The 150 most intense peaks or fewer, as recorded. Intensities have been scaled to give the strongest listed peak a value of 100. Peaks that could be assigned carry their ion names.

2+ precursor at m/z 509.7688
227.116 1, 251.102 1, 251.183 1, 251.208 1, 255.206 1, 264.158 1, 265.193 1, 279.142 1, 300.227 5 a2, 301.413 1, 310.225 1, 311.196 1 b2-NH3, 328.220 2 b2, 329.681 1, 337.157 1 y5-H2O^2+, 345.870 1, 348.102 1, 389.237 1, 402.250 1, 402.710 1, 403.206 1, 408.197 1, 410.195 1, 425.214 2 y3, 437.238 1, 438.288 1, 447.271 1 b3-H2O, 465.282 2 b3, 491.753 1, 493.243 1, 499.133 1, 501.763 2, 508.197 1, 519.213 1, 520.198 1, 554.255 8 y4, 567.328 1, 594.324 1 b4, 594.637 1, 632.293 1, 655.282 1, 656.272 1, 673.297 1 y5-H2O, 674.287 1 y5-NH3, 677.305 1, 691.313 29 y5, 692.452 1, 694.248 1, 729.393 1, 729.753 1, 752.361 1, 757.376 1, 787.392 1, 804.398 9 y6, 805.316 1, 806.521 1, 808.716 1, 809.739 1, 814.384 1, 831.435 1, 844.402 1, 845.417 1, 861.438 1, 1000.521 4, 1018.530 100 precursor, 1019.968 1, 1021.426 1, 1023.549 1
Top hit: K(+86.04)LHEYSR
Certainty: 90%
Molecular formula: C45H71N13O14 | Calculated monoisotopic mass: 1017.5243 Da | Taxon: Mus musculus

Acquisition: Sample organism: Mus musculus. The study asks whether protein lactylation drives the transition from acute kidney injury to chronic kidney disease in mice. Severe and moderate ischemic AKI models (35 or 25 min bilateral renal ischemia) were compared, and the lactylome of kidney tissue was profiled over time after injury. Recorded for this sample: material: kidney. The proteins had been digested by trypsin. Instrument | timsTOF Pro. Multiply charged fragments may be listed at their singly charged m/z, since the data were charge-deconvoluted.